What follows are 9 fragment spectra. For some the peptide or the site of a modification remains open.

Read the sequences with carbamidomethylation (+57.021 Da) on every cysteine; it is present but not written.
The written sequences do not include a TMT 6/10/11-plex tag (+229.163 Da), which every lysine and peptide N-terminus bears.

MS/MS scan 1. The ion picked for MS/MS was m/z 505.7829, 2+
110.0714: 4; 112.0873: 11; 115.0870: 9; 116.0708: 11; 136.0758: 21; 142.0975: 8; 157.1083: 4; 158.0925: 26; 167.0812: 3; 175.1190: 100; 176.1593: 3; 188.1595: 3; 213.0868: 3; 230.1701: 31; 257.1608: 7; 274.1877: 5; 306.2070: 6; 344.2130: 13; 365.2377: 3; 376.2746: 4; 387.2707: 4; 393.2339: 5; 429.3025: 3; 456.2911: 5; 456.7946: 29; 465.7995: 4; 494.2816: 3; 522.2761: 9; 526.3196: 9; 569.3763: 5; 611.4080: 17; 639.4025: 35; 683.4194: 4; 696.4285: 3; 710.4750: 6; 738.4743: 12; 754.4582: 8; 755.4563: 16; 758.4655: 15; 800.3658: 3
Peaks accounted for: no assignments
Peptide call: no confident match

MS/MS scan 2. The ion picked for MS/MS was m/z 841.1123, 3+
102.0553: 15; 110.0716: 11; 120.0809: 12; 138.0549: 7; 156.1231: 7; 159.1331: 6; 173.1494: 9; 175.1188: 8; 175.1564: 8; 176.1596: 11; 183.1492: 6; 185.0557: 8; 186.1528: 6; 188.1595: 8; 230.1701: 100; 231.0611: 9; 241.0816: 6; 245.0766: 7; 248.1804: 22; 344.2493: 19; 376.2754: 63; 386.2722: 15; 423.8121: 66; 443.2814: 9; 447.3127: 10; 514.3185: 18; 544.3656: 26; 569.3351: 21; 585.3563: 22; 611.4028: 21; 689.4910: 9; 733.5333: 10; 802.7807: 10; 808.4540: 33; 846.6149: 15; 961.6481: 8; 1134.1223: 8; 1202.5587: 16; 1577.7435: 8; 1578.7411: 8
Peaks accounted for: no assignments
Peptide call: no confident match

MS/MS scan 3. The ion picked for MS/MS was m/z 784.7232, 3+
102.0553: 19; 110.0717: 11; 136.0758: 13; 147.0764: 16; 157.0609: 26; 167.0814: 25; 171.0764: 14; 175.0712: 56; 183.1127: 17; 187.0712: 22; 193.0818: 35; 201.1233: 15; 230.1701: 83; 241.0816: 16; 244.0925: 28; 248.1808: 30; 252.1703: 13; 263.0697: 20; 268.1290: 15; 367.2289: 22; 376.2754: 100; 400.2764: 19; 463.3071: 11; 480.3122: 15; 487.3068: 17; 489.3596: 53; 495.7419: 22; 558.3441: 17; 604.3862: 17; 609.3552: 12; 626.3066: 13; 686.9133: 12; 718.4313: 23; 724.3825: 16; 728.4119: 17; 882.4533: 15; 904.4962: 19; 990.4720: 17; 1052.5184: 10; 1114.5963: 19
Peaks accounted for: no assignments
Peptide call: no reliable match

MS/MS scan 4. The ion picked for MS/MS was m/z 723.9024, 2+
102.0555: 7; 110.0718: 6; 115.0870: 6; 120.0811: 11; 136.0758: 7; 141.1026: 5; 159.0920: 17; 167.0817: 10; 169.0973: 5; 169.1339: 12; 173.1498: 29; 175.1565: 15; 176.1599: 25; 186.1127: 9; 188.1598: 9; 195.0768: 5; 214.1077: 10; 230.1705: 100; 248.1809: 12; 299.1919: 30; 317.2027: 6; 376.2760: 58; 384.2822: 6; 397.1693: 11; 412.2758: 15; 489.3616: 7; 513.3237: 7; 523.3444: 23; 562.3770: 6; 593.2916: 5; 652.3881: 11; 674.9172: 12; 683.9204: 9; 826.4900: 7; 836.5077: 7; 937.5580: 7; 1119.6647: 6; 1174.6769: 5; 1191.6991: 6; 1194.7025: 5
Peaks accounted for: y1 +K (376.28) | y2 +F (523.34) | y3 +E (652.39) | y5 +IA (836.51) | y6 +T (937.56) | b1 +S(+79.97) (397.17) | b2-H3PO4 (412.28) | b3-H3PO4 (513.32) | b3-H2O (593.29) | b6-H3PO4 (826.49) | parent-H3PO4++ (674.92) | E immonium (102.06) | F immonium (120.08) | tag ion (230.17)
Peptide call: S(+79.97)LTIAEFK
ID confidence: near certain, 99%

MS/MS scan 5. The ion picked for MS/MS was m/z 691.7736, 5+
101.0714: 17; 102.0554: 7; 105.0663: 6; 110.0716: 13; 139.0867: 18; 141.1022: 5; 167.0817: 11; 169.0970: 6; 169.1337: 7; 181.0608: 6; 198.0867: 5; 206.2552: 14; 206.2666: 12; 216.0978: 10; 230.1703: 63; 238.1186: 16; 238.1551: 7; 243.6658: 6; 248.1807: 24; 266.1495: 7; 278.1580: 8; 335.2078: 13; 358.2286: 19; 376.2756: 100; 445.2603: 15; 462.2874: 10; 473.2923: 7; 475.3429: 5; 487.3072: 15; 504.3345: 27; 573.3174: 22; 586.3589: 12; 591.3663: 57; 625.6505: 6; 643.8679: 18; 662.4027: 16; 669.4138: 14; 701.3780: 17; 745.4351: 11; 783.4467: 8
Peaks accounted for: no assignments
Peptide call: none found

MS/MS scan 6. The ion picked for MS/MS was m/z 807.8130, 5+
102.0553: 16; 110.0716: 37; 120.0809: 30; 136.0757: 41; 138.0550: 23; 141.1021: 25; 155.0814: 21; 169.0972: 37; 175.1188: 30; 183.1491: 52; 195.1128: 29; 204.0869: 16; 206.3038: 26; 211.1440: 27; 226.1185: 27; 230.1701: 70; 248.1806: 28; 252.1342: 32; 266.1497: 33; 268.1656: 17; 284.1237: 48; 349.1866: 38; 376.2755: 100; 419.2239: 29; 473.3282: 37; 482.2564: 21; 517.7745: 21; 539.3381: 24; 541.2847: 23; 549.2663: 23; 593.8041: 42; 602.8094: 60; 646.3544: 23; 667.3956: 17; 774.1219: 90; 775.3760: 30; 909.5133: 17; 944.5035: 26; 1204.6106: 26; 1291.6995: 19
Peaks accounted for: no assignments
Peptide call: not identified

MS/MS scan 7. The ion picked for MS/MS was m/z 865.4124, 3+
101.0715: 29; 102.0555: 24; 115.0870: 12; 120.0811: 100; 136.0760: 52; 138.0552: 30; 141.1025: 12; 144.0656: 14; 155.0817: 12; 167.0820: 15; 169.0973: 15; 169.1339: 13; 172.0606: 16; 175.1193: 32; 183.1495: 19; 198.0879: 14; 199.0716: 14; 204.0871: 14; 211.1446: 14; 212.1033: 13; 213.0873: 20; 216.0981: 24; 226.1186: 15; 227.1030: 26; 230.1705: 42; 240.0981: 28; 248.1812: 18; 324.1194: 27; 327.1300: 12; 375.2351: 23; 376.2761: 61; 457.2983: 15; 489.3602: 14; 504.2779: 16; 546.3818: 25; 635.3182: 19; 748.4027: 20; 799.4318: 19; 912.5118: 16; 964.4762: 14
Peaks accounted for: no assignments
Peptide call: no confident match

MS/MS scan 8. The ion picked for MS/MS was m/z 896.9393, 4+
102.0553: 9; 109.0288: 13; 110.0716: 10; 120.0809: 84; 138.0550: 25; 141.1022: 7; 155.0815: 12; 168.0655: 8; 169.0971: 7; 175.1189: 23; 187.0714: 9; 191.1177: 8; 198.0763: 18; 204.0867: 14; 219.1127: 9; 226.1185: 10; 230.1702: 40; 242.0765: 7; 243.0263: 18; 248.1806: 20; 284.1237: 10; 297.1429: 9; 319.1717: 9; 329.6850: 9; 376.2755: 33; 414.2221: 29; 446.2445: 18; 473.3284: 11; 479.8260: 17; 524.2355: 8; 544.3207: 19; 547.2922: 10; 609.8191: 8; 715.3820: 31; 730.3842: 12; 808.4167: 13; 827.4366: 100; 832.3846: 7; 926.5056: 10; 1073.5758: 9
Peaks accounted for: no assignments
Peptide call: unassigned

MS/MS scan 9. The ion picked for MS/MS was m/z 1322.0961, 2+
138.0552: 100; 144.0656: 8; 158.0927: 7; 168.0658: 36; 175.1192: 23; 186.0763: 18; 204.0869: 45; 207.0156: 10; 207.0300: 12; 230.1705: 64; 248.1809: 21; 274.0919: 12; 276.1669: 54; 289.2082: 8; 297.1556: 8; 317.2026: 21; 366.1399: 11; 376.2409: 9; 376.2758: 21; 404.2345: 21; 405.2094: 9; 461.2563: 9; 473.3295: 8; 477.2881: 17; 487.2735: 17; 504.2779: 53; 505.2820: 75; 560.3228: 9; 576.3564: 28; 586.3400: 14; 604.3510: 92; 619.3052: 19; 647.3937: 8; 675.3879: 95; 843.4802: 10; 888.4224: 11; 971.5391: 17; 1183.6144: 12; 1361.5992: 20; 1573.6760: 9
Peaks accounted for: no assignments
Peptide call: no reliable match

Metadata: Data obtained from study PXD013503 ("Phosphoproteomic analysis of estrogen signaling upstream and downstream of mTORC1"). Taxonomy: Homo sapiens. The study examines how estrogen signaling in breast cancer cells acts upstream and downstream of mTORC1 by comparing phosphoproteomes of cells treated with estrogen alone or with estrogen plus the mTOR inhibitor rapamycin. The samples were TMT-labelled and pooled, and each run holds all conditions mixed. Mass spectrometer used: Q Exactive.